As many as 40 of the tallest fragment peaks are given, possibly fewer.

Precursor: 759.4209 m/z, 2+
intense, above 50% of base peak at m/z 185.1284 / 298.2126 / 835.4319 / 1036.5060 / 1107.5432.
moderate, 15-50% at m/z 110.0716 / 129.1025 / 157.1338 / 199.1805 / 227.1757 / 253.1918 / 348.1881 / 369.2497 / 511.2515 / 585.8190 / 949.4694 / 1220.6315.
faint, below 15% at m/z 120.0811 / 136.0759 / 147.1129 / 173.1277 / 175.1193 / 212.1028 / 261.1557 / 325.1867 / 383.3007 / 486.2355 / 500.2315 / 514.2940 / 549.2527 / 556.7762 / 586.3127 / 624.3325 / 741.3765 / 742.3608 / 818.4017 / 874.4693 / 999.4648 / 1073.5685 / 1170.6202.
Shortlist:
  IALLASNPNLYSNK | confident
PTMs: none | Mass error: +1.5 ppm | Share of listed intensity explained: 77% | Bond coverage: 11 of 13 | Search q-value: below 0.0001 | Protein match: Probable alpha-L-glutamate ligase (SAMN05192540_1446, A0A1H4LWL2) | Position in protein: 164-177 | Observed mass: 1516.827 Da | Residues the ladder does not order: I1-A2, P8-N9
Annotation: 129.1025: y1-H2O+, 136.0759: immonium Y, 147.1129: y1+, 157.1338: a2+, 185.1284: b2+, 199.1805: int(LL-CO), 212.1028: int(NP), 227.1757: int(LL), 261.1557: y2+, 298.2126: b3+, 325.1867: int(PNL), 348.1881: y3+, 369.2497: int(ALLA), 511.2515: y4+, 624.3325: y5+, 818.4017: y7-NH3+, 835.4319: y7+, 949.4694: y8+, 1036.5060: y9+, 1107.5432: y10+, 1220.6315: y11+

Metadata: The sample comes from Maribacter sp. MAR_2009_72. Conditions of this sample: strain: MAR_2009_72 (DSM 29384); material: cells; medium: HaHa_100V with 0.3 g/L casamino acids; treatment: galactose; dose: 2 g/L; time: harvest at OD600 0.25. Digestion protease: trypsin. Acquired on Q Exactive HF with HCD.